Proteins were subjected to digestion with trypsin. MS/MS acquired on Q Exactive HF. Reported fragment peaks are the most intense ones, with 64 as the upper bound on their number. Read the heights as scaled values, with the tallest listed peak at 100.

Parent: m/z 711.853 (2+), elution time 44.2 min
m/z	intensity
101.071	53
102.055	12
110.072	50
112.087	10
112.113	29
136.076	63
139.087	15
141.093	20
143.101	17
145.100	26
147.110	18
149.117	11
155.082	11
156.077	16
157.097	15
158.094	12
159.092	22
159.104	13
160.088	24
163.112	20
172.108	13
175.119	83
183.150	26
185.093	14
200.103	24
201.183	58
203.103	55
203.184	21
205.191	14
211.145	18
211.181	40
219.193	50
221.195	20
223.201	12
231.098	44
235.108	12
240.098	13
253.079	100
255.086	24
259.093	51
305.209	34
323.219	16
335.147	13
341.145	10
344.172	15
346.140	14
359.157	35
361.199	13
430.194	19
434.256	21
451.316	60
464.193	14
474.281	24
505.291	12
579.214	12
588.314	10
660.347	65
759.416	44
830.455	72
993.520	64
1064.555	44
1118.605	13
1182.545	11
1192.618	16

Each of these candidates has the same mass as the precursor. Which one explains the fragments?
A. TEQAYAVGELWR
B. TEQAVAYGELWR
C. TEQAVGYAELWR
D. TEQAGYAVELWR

Choice A (TEQAYAVGELWR). Totals of matched b and y ions: 12 for A, 10 for B, 9 for C and 9 for D.

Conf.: near certain
Peak labels:
  175.119 y1
  361.199 y2
  474.281 y3
  660.347 y5
  759.416 y6
  830.455 y7
  993.520 y8
  1064.555 y9
  1192.618 y10
  231.098 b2
  359.157 b3
  430.194 b4
  158.094 y1-NH3
  344.172 y2-NH3
  341.145 b3-H2O
  203.103 a2
  101.071 imm. Q
  102.055 imm. E
  112.087 imm. R-NH3
  136.076 imm. Y
  159.092 imm. W